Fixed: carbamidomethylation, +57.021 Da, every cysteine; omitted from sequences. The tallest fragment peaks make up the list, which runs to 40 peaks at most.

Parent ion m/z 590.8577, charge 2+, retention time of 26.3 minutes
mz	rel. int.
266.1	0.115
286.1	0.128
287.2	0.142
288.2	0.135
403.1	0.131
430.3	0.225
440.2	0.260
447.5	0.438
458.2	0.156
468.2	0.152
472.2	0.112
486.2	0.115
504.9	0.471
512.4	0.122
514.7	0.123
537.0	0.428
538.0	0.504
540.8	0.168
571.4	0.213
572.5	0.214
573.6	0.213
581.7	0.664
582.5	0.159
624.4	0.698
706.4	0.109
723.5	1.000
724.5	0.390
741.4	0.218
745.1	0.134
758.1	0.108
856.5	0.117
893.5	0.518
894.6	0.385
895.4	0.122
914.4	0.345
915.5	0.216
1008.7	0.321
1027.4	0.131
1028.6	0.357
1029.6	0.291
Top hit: TADGIVSHLK[Label:13C(6)]K[Label:13C(6)] (firm)
Calculated monoisotopic mass: 1179.7014 Da; Precursor error: -0.5 ppm; Intensity explained: 54%; From protein: Protein disulfide-isomerase A3 (Pdia3, P27773); Location: 120-130; Organism: Mus musculus; Neutral mass: 1179.701 Da; Order not shown by the fragments: T1-A2, G4-I5, S7-L9
Peak annotations:
287.2  y2+
440.2  b5-H2O+
447.5  y8++
458.2  b5+
504.9  y9++
581.7  prec-H2O++
624.4  y5+
706.4  y6-NH3+
723.5  y6+
724.5  y6+ M+1
893.5  y8+
1008.7  y9+
1028.6  b10+
1029.6  b10+ M+1

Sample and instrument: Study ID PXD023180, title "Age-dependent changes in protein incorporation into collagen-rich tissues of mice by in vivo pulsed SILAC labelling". Species sampled: Mus musculus. Sample details: treatment: pulsed SILAC heavy lysine diet. The proteins underwent trypsin digestion. Fragmentation method: CID. Fragments were measured at unit resolution, so match them within 0.5 m/z.